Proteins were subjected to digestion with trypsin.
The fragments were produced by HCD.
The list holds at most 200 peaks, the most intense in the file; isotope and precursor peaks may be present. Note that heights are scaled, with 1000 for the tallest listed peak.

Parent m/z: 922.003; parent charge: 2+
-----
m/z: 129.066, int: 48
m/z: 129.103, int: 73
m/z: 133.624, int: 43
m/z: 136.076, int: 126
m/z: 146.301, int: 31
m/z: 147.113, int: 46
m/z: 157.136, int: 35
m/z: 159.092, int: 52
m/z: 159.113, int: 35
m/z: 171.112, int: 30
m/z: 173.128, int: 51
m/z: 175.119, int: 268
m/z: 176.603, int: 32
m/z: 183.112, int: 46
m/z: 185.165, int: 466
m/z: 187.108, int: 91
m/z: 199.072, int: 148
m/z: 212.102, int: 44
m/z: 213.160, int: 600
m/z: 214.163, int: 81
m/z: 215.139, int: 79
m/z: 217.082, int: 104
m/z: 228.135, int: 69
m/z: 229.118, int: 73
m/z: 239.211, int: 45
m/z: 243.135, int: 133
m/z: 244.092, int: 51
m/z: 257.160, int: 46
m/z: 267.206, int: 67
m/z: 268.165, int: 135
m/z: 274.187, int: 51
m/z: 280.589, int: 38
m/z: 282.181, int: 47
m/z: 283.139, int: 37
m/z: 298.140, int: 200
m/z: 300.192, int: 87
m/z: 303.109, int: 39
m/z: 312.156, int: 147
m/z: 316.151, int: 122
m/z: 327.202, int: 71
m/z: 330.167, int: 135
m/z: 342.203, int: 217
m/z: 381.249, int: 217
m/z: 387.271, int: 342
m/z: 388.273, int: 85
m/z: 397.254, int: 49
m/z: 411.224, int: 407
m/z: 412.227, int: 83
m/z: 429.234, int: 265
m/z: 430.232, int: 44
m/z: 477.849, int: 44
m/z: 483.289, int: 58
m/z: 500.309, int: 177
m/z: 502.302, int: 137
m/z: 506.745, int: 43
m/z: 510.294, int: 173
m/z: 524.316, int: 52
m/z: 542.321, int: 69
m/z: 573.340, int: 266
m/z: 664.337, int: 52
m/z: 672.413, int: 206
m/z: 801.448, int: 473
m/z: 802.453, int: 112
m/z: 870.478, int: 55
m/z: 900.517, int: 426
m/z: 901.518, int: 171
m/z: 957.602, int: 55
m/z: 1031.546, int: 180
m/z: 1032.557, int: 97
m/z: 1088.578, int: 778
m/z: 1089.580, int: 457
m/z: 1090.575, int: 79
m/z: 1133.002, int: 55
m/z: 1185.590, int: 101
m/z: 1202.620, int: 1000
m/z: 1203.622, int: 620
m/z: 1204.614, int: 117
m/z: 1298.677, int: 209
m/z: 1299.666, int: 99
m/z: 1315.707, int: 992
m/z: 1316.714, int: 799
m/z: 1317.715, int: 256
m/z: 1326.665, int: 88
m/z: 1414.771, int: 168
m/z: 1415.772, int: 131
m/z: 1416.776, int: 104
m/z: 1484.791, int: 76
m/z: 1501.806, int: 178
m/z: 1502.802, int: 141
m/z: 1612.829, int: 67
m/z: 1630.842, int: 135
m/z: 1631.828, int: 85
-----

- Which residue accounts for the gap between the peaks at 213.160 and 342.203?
  The gap comes to 129.043. The residue that fits is glutamate (E), residue mass 129.043.

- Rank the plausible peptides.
  1. VLESVLNGMVEVADIVR (confidence 0.99)

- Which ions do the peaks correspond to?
  SV-CO internal	159.113
VA internal	171.112
y1+	175.119
a2+	185.165
SV internal	187.108
ES-H2O internal	199.072
b2+	213.160
b2+ iso1	214.163
LE-CO internal	215.139
ES internal	217.082
LN internal	228.135
VE internal	229.118
LE internal	243.135
y2-NH3+	257.160
y2+	274.187
SVL-H2O internal	282.181
ESV-H2O internal	298.140
SVL internal	300.192
LES-H2O internal	312.156
ESV internal	316.151
VLN internal	327.202
LES internal	330.167
b3+	342.203
y3+	387.271
y3+ iso1	388.273
b4-H2O+	411.224
b4-H2O+ iso1	412.227
b4+	429.234
y4+	502.302
b5-H2O+	510.294
y5+	573.340
y7+	801.448
y7+ iso1	802.453
y8+	900.517
y8+ iso1	901.518
y10+	1088.578
y10+ iso1	1089.580
y10+ iso2	1090.575
y11-NH3+	1185.590
y11+	1202.620
y11+ iso1	1203.622
y12-NH3+	1298.677
y12+	1315.707
y12+ iso1	1316.714
y12+ iso2	1317.715
y13+	1414.771
y13+ iso1	1415.772
y13+ iso2	1416.776
y14-NH3+	1484.791
y14+	1501.806
y14+ iso1	1502.802
y15-H2O+	1612.829
y15+	1630.842

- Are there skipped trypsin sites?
  Zero.